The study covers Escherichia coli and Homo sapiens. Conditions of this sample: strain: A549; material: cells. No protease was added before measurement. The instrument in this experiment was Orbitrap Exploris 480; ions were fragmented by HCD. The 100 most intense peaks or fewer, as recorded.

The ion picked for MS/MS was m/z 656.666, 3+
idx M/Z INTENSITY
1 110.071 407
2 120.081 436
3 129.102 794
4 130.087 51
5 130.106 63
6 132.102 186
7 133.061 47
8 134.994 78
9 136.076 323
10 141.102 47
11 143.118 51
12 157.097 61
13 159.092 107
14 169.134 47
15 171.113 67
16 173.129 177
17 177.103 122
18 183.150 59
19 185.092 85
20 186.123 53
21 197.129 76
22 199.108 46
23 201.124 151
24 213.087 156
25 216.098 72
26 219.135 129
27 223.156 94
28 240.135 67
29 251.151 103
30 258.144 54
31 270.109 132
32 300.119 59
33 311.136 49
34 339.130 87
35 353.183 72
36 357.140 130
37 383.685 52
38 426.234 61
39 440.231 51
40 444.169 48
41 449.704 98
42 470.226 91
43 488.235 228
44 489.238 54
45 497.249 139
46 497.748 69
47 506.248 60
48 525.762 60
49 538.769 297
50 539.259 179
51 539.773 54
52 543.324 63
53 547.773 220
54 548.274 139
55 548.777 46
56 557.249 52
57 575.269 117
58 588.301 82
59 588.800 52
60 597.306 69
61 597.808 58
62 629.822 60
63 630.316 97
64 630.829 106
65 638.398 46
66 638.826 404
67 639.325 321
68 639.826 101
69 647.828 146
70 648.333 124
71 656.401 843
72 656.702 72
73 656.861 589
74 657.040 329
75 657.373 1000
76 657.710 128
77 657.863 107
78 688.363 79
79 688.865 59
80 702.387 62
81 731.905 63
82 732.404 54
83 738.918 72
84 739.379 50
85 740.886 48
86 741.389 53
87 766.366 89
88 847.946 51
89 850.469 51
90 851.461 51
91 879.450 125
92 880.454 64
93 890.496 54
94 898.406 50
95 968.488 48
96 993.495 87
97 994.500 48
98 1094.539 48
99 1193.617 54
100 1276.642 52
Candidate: HIGHTGYLNTVTVSPDGSL (confident, 99%)
Share of listed intensity explained: 47%; Backbone bonds with an ion: 11 of 18; Organism: Homo sapiens; Neutral mass: 1966.976 Da
Peaks accounted for: y(1) at 132.102; y(2) at 219.135; y(5) at 488.235; y(6) at 575.269; b(2) at 251.151; b(7) at 766.366; b(7)^2 at 383.685; b(8) at 879.450; b(8)^2 at 440.231; b(9) at 993.495; b(9)^2 at 497.249; b(10) at 1094.539; b(10)^2 at 547.773; b(11) at 1193.617; b(11)^2 at 597.306; b(12)^2 at 647.828; b(14)^2 at 740.886; y(2)-H2O at 201.124; y(3)-H2O at 258.144; y(5)-H2O at 470.226; b(10)-H2O^2 at 538.769; b(10)-NH3^2 at 539.259; b(11)-H2O^2 at 588.301; b(12)-H2O at 1276.642; b(12)-H2O^2 at 638.826; b(13)-H2O^2 at 688.363; a(2) at 223.156; internal IG-CO at 143.118; internal SP-CO at 157.097; internal IG at 171.113; internal SP at 185.092; internal PD at 213.087; internal NT at 216.098; internal PDG at 270.109; internal SPD at 300.119; internal SPDG at 357.140; imm H at 110.071; imm Y at 136.076; y(5) M+1 at 489.238; b(9)^2 M+1 at 497.748; b(10)^2 M+1 at 548.274; b(10)^2 M+2 at 548.777; b(11)-H2O^2 M+1 at 588.800; b(11)^2 M+1 at 597.808; b(12)-H2O^2 M+1 at 639.325; b(12)-H2O^2 M+2 at 639.826; b(12)^2 M+1 at 648.333; b(13)-H2O^2 M+1 at 688.865; b(14)^2 M+1 at 741.389; b(8) M+1 at 880.454; b(9) M+1 at 994.500